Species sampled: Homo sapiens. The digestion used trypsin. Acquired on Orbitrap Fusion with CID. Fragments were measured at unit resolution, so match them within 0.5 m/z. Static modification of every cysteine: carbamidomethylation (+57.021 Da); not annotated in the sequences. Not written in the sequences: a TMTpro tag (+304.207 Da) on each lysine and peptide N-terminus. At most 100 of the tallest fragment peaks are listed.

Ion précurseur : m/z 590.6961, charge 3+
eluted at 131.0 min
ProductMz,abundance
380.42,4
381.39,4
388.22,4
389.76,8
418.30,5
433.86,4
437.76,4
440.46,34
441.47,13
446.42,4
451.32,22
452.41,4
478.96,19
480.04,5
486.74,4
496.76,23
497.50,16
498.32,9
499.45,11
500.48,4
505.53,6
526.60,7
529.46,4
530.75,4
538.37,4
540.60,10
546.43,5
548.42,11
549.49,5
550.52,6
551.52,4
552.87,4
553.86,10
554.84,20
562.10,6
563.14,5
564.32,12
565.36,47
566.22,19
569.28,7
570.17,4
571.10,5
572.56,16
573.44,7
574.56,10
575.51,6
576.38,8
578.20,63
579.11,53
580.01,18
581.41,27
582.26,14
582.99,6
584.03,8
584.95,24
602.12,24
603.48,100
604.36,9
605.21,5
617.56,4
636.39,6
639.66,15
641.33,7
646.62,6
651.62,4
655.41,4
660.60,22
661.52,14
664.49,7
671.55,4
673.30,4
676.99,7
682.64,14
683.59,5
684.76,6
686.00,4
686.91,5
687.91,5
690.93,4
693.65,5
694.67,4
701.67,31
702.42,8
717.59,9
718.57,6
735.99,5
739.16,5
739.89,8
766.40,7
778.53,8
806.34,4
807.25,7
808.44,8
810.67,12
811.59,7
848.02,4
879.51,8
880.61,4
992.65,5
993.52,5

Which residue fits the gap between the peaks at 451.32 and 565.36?
Gap of 114.04 observed, consistent with residue mass 114.04 for asparagine (N).

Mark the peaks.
{"451.32": "y_1 +K", "565.36": "y_2 +N", "664.49": "y_3 +V", "778.53": "y_4 +N", "581.41": "b_2 +YI", "766.40": "b_4 +QG", "879.51": "b_5 +I", "440.46": "b_5^2+", "992.65": "b_6 +L", "496.76": "b_6^2+", "553.86": "b_7^2+ +N", "603.48": "b_8^2+ +V", "660.60": "b_9^2+ +N", "548.42": "y_2-17", "584.95": "prec-18^3+", "452.41": "y_1 M+1", "566.22": "y_2 M+1", "582.26": "b_2 M+1", "880.61": "b_5 M+1"}

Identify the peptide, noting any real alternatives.
* YIQGILNVNK (99%)